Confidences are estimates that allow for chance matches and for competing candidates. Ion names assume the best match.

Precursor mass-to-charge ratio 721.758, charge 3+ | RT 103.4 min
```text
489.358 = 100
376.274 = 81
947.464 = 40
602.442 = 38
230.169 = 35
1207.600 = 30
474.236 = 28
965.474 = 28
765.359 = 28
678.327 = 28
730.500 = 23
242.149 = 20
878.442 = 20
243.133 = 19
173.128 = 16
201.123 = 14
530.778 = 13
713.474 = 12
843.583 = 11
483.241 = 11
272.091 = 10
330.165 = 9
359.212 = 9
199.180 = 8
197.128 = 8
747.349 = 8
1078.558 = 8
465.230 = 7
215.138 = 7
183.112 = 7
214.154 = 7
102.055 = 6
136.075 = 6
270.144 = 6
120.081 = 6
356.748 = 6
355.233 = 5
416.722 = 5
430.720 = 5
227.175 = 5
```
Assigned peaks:
y_1 +K[+229.1629]	376.274
y_2 +I	489.358
y_3 +I	602.442
y_4 +Q	730.500
y_5 +L	843.583
b_1 +[+229.1629]-E	359.212
b_4 +FGD	678.327
b_5 +S	765.359
b_6 +L	878.442
b_7 +S	965.474
b_8 +L	1078.558
b_9 +E	1207.600
y_4-17	713.474
b_5-18	747.349
b_7-18	947.464
int SL-28	173.128
int SL-18	183.112
int IL-28	199.180
int SL	201.123
int LQ-28	214.154
int LE-28	215.138
int IL	227.175
int LQ	242.149
int LE	243.133
int SLE	330.165
int ILQ	355.233
Imm-E	102.055
Imm-F	120.081
tag ion	230.169
Ranking:
1. [+229.1629]-EFGDSLSLEILQIIK[+229.1629] (near certain)
Modified residues: a TMT 6/10/11-plex tag on the N-terminus and a TMT 6/10/11-plex tag on K15
Formula: C94[13C]8H169N19[15N]2O29
Monoisotopic mass: 2162.2604 Da
Intensity explained: 86%
Bond coverage: 12 of 14
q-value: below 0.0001
Organism: Mus musculus

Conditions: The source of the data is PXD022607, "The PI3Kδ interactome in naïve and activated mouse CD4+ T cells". Species: Mus musculus. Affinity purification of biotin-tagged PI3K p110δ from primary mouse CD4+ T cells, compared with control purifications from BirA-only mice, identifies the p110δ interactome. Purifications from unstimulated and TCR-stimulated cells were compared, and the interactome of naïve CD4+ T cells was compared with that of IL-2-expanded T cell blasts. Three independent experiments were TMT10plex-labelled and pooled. Recorded for this sample: material: CD4+ T cell blasts; extract: streptavidin affinity purification; mixed: p110δ-AviTag vs control pull-down, unstimulated vs TCR-stimulated. Digestion protease: trypsin. The measurements used Q Exactive Plus as the mass spectrometer and HCD for fragmentation.